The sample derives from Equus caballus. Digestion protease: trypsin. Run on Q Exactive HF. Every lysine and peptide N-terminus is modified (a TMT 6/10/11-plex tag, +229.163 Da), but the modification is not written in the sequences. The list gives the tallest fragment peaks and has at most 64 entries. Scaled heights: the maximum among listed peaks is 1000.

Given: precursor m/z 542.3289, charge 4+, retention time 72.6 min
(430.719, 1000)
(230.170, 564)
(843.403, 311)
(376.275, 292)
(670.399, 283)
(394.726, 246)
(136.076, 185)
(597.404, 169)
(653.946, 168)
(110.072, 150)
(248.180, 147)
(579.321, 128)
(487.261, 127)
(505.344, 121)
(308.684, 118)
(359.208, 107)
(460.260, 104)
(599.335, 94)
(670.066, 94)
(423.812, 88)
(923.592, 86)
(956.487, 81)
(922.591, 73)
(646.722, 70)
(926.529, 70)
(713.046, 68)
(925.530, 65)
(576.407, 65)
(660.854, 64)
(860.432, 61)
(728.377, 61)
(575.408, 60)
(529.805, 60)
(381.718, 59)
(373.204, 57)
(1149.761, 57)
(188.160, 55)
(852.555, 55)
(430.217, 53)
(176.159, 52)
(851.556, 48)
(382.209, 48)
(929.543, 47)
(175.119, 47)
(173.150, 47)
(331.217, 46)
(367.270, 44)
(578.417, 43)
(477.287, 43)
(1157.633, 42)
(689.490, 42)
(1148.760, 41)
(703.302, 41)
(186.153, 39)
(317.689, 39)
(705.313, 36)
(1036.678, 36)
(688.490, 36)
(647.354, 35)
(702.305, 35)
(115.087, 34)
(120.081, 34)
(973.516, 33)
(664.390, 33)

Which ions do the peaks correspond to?
376.275: y1, 367.270: y2++, 423.812: y3++, 505.344: y4++, 597.404: y6++, 653.946: y7++, 331.217: b1, 460.260: b2, 308.684: b3++, 373.204: b4++, 860.432: b5, 430.719: b5++, 973.516: b6, 487.261: b6++, 1157.633: b8, 579.321: b8++, 660.854: b9++, 599.335: b3-NH3, 728.377: b4-NH3, 843.403: b5-NH3, 956.487: b6-NH3, 136.076: imm(Y), 230.170: tag ion

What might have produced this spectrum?
TEREDLIAYLKK
Estimated probability: 99%